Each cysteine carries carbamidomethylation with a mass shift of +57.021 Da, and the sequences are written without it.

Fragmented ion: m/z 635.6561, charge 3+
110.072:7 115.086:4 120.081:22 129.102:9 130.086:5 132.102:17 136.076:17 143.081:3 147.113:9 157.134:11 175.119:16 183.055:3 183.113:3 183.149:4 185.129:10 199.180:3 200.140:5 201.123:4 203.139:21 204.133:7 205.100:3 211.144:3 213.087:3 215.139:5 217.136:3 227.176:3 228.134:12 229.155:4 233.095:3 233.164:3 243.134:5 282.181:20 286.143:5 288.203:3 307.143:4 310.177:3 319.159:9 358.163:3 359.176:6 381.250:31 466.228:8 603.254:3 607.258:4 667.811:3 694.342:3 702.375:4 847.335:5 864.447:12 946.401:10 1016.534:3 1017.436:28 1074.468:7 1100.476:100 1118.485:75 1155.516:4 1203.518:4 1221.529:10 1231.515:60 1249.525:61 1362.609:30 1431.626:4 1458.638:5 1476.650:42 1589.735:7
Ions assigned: 132.102 y1 +L | 203.139 y2 +A | 847.335 b8 | 946.401 b9 +V | 1017.436 b10 +A | 1118.485 b11 +T | 1249.525 b12 +M | 1362.609 b13 +L | 1476.650 b14 +N | 1589.735 b15 +I | 185.129 y2-18 | 1100.476 b11-18 | 1231.515 b12-18 | 1458.638 b14-18 | 1221.529 a12 | 199.180 int. IL-28 | 200.140 int. LN-28 | 205.100 int. TM-28 | 213.087 int. PD | 227.176 int. IL | 228.134 int. LN | 233.095 int. TM | 359.176 int. MLN | 110.072 Imm-H
Call: TSGHDHPDVATMLNILAL, probability 0.99
Modified residues: none
Calculated monoisotopic mass: 1903.9462 Da
Mass error: +0.1 ppm
Share of listed intensity explained: 65%
Cleavages seen: 10 of 17
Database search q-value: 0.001
Measured neutral mass: 1903.946 Da
Cleavage: one end was not made by the enzyme
Residues the ladder does not order: T1-D8

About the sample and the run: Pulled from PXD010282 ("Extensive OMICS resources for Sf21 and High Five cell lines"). Species listed for the study: Spodoptera frugiperda and Trichoplusia ni. Sample details: strain: Sf21; material: cells; extract: tryptic peptides, high pH reversed-phase prefractionated; method: MaxQuant Andromeda peak list, HCD FTMS. The proteins were cleaved with trypsin. Charge deconvolution was applied to those fragments whose charge was readable.